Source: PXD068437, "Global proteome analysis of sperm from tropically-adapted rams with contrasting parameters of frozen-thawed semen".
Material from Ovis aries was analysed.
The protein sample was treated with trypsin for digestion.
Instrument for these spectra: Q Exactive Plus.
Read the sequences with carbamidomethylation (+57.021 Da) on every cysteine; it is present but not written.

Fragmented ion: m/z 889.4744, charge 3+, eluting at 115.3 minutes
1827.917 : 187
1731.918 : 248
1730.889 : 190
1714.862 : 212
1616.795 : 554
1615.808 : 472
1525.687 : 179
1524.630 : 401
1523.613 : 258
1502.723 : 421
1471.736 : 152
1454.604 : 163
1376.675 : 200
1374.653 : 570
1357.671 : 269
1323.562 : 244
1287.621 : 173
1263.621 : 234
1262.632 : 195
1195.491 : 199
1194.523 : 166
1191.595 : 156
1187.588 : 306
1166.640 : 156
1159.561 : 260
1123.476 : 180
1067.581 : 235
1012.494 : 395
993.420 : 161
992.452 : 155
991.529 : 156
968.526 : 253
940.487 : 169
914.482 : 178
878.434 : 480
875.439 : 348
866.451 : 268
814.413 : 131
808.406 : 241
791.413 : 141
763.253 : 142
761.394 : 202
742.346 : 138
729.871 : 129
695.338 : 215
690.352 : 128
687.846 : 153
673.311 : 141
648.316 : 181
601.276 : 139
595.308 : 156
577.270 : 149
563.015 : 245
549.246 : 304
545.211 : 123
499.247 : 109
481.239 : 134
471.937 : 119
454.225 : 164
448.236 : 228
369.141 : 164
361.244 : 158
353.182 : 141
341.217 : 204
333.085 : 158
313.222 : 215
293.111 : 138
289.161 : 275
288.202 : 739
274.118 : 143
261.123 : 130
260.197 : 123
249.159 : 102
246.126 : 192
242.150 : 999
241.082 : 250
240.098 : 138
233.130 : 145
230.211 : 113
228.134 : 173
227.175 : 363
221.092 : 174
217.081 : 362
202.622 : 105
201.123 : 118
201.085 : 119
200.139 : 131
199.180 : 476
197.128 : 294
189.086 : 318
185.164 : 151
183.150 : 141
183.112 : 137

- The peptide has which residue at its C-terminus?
  R, that is, arginine.

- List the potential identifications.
  1) VAAVQQEILVLQSQFHNLVMENR: 99%

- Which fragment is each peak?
  289.161 -> y(2), 549.246 -> y(4), 648.316 -> y(5), 761.394 -> y(6), 875.439 -> y(7), 1012.494 -> y(8), 1159.561 -> y(9), 1287.621 -> y(10), 1374.653 -> y(11), 687.846 -> y(11) 2+, 1502.723 -> y(12), 1615.808 -> y(13), 808.406 -> y(13) 2+, 1714.862 -> y(14), 1827.917 -> y(15), 914.482 -> y(15) 2+, 242.150 -> b(3), 341.217 -> b(4), 313.222 -> a(4), 499.247 -> QQEI internal

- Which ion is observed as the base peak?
  The peak at m/z 242.150 comes from b(3), that is, the first 3 residues (VAA), charge 1+.

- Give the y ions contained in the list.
  y2, y4, y5, y6, y7, y8, y9, y10, y11, y12, y13, y14 and y15.